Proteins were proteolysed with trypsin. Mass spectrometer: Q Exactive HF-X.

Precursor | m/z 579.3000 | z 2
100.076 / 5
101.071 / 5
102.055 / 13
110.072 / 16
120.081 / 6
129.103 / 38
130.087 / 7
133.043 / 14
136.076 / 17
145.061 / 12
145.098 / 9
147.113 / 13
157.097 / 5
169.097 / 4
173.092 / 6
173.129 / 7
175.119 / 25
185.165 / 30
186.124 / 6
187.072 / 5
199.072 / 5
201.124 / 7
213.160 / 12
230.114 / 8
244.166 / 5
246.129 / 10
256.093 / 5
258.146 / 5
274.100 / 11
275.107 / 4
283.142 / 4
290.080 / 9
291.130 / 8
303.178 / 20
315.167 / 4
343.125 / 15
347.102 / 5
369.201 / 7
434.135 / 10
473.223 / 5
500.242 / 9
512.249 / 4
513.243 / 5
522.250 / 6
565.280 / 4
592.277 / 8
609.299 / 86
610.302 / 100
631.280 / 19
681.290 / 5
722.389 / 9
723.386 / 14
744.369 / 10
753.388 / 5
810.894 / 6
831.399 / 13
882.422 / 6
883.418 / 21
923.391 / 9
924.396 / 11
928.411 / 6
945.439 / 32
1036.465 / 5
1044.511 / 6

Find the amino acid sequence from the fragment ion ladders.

Given a precursor m/z of 579.3000 and a charge of 2+, the neutral mass equals 1156.585 Da.

The y-ion series, read from the C-terminus, with a start of 19.018 (water plus a proton):
y1 175.119: +156.101 = R
y3 369.201: +194.082 = possibly G + H (order not shown)
y4 500.242: +131.041 = M
y5 631.280: +131.038 = M
y6 744.369: +113.089 = L/I
y7 831.399: +87.030 = S
y8 945.439: +114.040 = N
y9 1044.511: +99.072 = V
From: last y ion; to: whole peptide (MH+); difference: 113.08 = L/I

Sequence with mass gaps: LVNSLMM[194.082]R. Read L as L or I.

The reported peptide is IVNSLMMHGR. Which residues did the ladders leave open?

Gap 194.082 -> HG (194.080)
Whole peptide: calculated 1156.585 Da, measured 1156.585.

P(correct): 0.99
Peak assignments:
| m/z | ion |
|---|---|
| 110.072 | Imm-H |
| 175.119 | y1 |
| 185.165 | a2 |
| 213.160 | b2 |
| 315.167 | internal NSL |
| 369.201 | y3 |
| 473.223 | y8++ |
| 500.242 | y4 |
| 631.280 | y5 |
| 744.369 | y6 |
| 831.399 | y7 |
| 928.411 | y8-NH3 |
| 945.439 | y8 |
| 1044.511 | y9 |